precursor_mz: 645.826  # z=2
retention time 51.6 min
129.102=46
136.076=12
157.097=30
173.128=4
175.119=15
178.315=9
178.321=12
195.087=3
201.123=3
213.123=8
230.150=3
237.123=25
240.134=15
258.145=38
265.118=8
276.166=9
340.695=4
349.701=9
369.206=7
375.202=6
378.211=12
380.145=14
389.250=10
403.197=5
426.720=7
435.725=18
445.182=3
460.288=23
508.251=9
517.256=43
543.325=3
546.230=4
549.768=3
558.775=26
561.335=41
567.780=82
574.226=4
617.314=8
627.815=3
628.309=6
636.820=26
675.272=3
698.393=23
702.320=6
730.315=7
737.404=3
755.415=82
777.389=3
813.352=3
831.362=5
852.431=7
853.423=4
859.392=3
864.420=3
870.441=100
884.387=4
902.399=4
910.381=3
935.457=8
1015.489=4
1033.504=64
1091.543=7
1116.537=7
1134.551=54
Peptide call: GVTYDGHTALTR 99%
Modifications: none; Chemical formula: C55H87N17O19; Monoisotopic mass: 1289.6364 Da; Cleavages seen: 11 of 11; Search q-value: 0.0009; Neutral mass: 1289.637 Da; Order taken from the database: none
Peak labels: 129.102 a(2)+; 136.076 imm. Y; 157.097 b(2)+; 173.128 int VT-CO; 175.119 y(1)+; 195.087 int GH; 201.123 int VT; 230.150 a(3)+; 237.123 int TY-CO; 240.134 b(3)-H2O+; 258.145 b(3)+; 265.118 int TY; 276.166 y(2)+; 340.695 y(6)-H2O++; 349.701 y(6)++; 369.206 y(7)-H2O++; 378.211 y(7)++; 380.145 int TYD; 389.250 y(3)+; 403.197 b(4)-H2O+; 426.720 y(8)-H2O++; 435.725 y(8)++; 460.288 y(4)+; 517.256 y(9)++; 543.325 y(5)-H2O+; 549.768 b(11)-H2O++; 558.775 b(11)++; 561.335 y(5)+; 567.780 y(10)++; 617.314 y(11)++; 636.820 parent-H2O++; 698.393 y(6)+; 702.320 a(7)+; 730.315 b(7)+; 737.404 y(7)-H2O+; 755.415 y(7)+; 813.352 b(8)-H2O+; 831.362 b(8)+; 852.431 y(8)-H2O+; 853.423 y(8)-NH3+; 870.441 y(8)+; 884.387 b(9)-H2O+; 902.399 b(9)+; 1015.489 b(10)+; 1033.504 y(9)+; 1116.537 b(11)+; 1134.551 y(10)+

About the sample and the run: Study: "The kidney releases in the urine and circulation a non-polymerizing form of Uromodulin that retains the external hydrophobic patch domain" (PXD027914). Conditions of this sample: organism: Homo sapiens; method: Orbitrap Fusion Lumos, trypsin digest, EThcD. The proteins underwent trypsin digestion. The method of fragmentation was HCD.